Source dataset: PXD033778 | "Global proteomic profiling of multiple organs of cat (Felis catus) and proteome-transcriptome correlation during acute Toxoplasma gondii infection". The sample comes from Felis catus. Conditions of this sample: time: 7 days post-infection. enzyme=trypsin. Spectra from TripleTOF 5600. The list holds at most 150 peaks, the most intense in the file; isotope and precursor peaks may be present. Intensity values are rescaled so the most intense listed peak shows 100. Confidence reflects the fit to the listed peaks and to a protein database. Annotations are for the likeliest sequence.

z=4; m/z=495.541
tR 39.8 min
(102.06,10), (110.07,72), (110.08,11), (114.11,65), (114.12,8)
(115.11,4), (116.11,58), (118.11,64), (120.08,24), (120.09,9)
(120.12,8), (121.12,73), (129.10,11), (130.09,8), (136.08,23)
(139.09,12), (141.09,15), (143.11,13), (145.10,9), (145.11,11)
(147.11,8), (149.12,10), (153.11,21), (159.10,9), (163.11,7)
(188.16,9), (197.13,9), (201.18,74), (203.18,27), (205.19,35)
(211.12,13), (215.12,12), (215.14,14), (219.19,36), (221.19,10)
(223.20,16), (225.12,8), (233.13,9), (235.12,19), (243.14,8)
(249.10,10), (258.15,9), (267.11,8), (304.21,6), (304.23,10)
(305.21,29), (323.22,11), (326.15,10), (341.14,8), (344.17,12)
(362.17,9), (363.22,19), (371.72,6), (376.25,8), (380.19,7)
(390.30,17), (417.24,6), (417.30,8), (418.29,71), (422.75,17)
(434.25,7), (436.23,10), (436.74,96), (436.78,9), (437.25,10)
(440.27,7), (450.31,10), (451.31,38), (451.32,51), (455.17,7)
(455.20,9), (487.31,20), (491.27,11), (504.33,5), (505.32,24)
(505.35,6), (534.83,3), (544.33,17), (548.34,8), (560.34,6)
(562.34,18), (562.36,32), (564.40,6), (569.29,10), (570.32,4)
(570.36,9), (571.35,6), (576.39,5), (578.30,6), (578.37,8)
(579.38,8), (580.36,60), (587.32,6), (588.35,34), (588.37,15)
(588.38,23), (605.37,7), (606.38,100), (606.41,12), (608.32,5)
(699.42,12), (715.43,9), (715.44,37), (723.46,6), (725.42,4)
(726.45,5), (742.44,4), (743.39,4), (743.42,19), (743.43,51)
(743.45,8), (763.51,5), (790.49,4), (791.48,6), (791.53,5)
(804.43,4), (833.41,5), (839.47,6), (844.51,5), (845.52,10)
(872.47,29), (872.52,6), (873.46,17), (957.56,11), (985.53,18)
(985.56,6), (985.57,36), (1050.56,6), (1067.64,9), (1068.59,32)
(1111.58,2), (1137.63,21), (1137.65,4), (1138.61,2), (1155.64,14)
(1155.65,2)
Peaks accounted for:
y1 451.32
y2 580.36
b1 418.29
b2 505.32
b3 606.38
b4 743.43
b5 872.47
b5++ 436.74
b6 985.56
b8++ 587.32
y2-H2O 562.36
b2-H2O 487.31
b3-H2O 588.37
b4-H2O 725.42
b4-H2O++ 363.22
b7-H2O 1068.59
b8-H2O 1155.64
a1 390.30
a3 578.37
a4 715.44
a6 957.56
int STH 326.15
int HEL 380.19
imm H 110.07
reporter ion 114.11
reporter ion 115.11
reporter ion 116.11
reporter ion 118.11
reporter ion 120.12
b5++ 13C 437.25
Likeliest peptide: (+304.21)-LSTHELTSLLEK(+304.21)
P(correct): 0.99
Monoisotopic mass: 1978.1560 Da | Bond coverage: 9 of 11 | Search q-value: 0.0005 | Source protein: PH domain-containing protein (MPRIP, A0ABI7YER9) | Residues: 716-727 | Species: Felis catus | Measured neutral mass: 1978.135 Da | Stretches of unproven order: T7-S8